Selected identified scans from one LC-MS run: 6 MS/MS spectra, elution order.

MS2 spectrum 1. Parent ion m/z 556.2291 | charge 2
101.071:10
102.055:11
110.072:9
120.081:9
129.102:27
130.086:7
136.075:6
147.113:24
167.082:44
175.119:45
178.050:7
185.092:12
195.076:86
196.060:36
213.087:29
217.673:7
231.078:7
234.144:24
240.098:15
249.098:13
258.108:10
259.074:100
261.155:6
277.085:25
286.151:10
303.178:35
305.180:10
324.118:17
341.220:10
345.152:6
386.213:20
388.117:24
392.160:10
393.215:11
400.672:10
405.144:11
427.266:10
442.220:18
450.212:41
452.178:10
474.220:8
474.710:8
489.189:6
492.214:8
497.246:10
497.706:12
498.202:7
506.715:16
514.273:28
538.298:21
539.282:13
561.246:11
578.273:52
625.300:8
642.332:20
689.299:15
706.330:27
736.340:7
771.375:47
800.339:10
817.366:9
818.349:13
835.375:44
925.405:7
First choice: EM[Oxidation]EQQM[Oxidation]QR
Match probability: 99%
Also possible: nothing close
PTMs: oxidation on M2 and oxidation on M6
Precursor mass error: +0.2 ppm
Bond coverage: 6 of 7
From protein: Carnitine O-palmitoyltransferase 1, liver isoform (CPT1A, P50416)
Annotation:
imm(Q) 101.071
a1 102.055
y1 175.119
b2-CH4SO 213.087
b2-H2O 259.074
b2 277.085
y2-NH3 286.151
y2 303.178
y5-NH3^2 345.152
y3-CH4SO 386.213
b3-H2O 388.117
M[Oxidation]EQ internal 405.144
y3 450.212
y4-CH4SO 514.273
y4-NH3 561.246
y4 578.273
y5-CH4SO 642.332
y5-NH3 689.299
y5 706.330
y6-CH4SO 771.375
y6-H2O 817.366
y6-NH3 818.349
y6 835.375

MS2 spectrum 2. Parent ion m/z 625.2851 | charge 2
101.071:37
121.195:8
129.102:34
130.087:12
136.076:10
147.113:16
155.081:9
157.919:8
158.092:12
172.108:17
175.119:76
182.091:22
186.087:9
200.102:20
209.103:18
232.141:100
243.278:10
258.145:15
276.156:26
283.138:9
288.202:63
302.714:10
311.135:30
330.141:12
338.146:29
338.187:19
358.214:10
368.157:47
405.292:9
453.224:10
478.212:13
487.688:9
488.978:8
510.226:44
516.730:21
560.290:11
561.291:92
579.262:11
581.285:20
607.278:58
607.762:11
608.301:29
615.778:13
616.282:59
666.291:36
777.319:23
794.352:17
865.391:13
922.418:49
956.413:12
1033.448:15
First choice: QAQGAQSTSDEK
Match probability: 99%
Also possible: nothing close
PTMs: none
Precursor mass error: -2.1 ppm
Bond coverage: 9 of 11
From protein: Phosphatidylinositol 4-phosphate 5-kinase type-1 gamma (PIP5K1C, O60331)
Annotation:
a1 101.071
y1-H2O 129.102
y1-NH3 130.087
y1 147.113
QG-CO internal 158.092
a2 172.108
b2-H2O 182.091
QG internal 186.087
b2 200.102
y2-H2O 258.145
y2 276.156
b3-NH3 311.135
b4-NH3 368.157
y4 478.212
y10-H2O^2 516.730
y5 579.262
parent-H2O^2 616.282
y6 666.291
y7-NH3 777.319
y7 794.352
y8 865.391
y9 922.418
b10-H2O 956.413
y10-NH3 1033.448

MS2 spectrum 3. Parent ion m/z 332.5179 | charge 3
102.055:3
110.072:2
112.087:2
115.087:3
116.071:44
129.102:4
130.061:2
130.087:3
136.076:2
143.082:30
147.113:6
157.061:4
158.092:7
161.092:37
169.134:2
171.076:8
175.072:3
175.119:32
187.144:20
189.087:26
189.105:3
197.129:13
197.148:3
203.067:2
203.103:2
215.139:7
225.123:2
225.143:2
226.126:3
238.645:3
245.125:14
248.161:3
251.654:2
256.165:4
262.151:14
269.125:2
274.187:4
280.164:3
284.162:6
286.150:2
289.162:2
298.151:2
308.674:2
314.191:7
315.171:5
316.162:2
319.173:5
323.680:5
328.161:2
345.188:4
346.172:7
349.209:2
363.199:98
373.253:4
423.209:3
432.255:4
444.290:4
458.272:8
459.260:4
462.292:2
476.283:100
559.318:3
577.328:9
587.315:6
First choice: ERHEAVVR
Match probability: 90%
Also possible: nothing close
PTMs: none
Precursor mass error: +1.0 ppm
Bond coverage: 6 of 7
Annotation:
a1 102.055
imm(H) 110.072
imm(R-NH3) 112.087
y1-NH3 158.092
y1 175.119
b3-H2O^2 203.103
b2-NH3 269.125
y2 274.187
b2 286.150
y3 373.253
b3 423.209
y4 444.290

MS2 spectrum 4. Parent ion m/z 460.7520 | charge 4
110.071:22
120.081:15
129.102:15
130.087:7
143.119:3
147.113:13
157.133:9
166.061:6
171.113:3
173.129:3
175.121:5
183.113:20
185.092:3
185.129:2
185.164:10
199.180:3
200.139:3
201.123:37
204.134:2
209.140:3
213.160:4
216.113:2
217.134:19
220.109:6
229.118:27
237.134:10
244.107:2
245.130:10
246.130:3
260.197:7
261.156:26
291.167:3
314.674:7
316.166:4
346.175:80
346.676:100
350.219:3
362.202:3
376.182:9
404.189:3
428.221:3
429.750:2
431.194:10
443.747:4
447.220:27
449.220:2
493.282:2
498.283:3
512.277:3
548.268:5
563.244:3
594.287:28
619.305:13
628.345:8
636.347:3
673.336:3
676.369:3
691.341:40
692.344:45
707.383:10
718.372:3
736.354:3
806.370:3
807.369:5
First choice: VHLIGHSLGAHVAGEAGSK
Match probability: 90%
Also possible: nothing close
PTMs: none
Precursor mass error: +2.0 ppm
Bond coverage: 10 of 18
From protein: Inactive pancreatic lipase-related protein 1 (PNLIPRP1, P54315)
Annotation:
imm(H) 110.071
y1-H2O 129.102
y1-NH3 130.087
y1 147.113
a2 209.140
b2 237.134
y5^2 246.130
y3 291.167
b3 350.219
y4 362.202
y9^2 428.221
b10^2 493.282
y6 548.268
y7 619.305
y8 718.372
Probable second peptide in the scan: LDPFADGGK/2 at m/z 460.23, with y2 204.134, b2 229.118, y3 261.156, y4 376.182, y5 447.220, y6 594.287, y7 691.341, y8 806.370

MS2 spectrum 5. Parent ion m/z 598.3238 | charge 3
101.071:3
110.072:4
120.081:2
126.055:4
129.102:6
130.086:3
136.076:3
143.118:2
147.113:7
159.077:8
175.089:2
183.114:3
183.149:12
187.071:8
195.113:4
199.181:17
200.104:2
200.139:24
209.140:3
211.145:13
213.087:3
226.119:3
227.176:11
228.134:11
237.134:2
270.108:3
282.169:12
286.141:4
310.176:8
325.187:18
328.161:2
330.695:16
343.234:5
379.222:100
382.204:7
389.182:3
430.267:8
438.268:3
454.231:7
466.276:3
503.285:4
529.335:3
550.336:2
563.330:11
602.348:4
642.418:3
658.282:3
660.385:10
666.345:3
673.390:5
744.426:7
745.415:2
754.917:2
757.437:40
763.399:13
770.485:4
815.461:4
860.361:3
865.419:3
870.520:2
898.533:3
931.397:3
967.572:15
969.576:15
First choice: DAVVQHSQLAAAVENLK
Match probability: 90%
Also possible: nothing close
PTMs: none
Precursor mass error: +0.9 ppm
Bond coverage: 9 of 16
Annotation:
imm(Q) 101.071
imm(H) 110.072
y1-H2O 129.102
y1-NH3 130.086
y1 147.113
a2 159.077
b2 187.071
b3 286.141
y4 503.285
y5 602.348
y6 673.390
y7 744.426
y14-H2O^2 745.415
y8 815.461
b8 865.419
Probable second peptide in the scan: NLPLPPPPPPR/2 at m/z 597.85, with b2 228.134, b3 325.187, b4 438.268, y4 466.276, y5 563.330, y6 660.385, y7 757.437, y8 870.520, y9 967.572

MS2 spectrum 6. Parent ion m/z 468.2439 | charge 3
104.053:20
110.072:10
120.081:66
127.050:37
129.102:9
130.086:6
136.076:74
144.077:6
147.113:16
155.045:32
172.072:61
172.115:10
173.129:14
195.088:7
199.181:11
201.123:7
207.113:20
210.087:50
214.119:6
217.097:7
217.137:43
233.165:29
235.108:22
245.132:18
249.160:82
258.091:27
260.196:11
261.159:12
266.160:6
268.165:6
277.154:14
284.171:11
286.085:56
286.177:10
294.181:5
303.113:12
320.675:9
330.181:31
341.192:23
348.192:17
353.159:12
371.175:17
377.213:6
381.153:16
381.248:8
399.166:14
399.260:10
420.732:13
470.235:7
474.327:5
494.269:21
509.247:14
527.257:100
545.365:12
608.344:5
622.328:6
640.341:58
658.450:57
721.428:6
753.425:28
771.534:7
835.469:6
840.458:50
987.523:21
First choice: GNMLFSLIGEGHK
Match probability: 99%
Also possible: nothing close
PTMs: none
Precursor mass error: +1.7 ppm
Bond coverage: 11 of 12
From protein: NHL repeat-containing protein 2 (NHLRC2, Q8NBF2)
Annotation:
imm(M) 104.053
imm(H) 110.072
imm(F) 120.081
y1-H2O 129.102
y1-NH3 130.086
a2 144.077
y1 147.113
b2-NH3 155.045
b2 172.072
SL-CO internal 173.129
GH internal 195.088
SL internal 201.123
FS-CO internal 207.113
FS-H2O internal 217.097
ML-CO internal 217.137
LF-CO internal 233.165
FS internal 235.108
ML internal 245.132
LF internal 261.159
y2-H2O 266.160
y2 284.171
b3-NH3 286.085
b3 303.113
y6^2 320.675
LFS-H2O internal 330.181
y3 341.192
LFS internal 348.192
y7^2 377.213
GEGH internal 381.153
b4-NH3 399.166
y8^2 420.732
y4 470.235
y9^2 494.269
y5-H2O 509.247
y5 527.257
y6-H2O 622.328
y6 640.341
y7 753.425
y8 840.458
y9 987.523

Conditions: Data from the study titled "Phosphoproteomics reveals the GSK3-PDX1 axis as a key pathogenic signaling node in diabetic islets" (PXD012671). The study's record names Homo sapiens and Mus musculus. Experimental condition: material: pancreatic islets. The proteins had been digested by trypsin. The instrument in this experiment was Q Exactive; ions were fragmented by HCD.